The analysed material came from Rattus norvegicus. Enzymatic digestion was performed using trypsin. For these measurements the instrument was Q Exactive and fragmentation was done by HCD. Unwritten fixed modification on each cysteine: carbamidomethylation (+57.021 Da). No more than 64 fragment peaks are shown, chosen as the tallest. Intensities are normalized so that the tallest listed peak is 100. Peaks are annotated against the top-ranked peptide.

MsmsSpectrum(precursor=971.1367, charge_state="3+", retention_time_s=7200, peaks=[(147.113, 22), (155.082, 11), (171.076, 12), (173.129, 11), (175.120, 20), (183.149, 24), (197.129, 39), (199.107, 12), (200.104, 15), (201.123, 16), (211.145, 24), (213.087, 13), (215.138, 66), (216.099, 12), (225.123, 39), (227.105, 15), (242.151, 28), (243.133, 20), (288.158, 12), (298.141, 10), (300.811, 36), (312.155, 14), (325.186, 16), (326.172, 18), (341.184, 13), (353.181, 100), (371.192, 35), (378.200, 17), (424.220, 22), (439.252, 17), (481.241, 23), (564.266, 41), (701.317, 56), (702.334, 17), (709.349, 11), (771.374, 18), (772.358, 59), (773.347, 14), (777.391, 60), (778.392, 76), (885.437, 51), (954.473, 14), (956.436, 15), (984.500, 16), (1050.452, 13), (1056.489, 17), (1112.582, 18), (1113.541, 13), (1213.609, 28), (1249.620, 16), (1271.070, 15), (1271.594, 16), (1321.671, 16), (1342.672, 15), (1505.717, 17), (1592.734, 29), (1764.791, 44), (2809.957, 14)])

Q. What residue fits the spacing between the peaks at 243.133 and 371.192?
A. The peaks are 128.059 apart, matching glutamine (Q) with residue mass 128.059.

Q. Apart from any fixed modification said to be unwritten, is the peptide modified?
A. Yes, this peptide carries deamidation on Q24.

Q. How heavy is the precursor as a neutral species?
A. 2910.388 Da, i.e. (m/z − 1.00728) × 3.

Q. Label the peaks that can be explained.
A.
353.18,b3-H2O+
215.14,a2+
772.36,y8+
701.32,y7+
885.44,y9+
1764.79,y17+
564.27,y6+
225.12,b2-H2O+
371.19,b3+
1592.73,y15+
1213.61,y12+
242.15,int. LQ
481.24,b5-H2O+
424.22,b4-H2O+
147.11,y1+
243.13,b2+
1112.58,y11+
1505.72,y14+
378.20,y4+
1056.49,y20++
984.50,y10+
201.12,int. SL
956.44,y18++
200.10,int. QA
1342.67,y13+
173.13,int. SL-CO

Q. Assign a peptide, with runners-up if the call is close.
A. ELQAGTSLSLFGDSYETQVIAHGQ(deam)GSSK
Confidence: 95%

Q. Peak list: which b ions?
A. b2 and b3.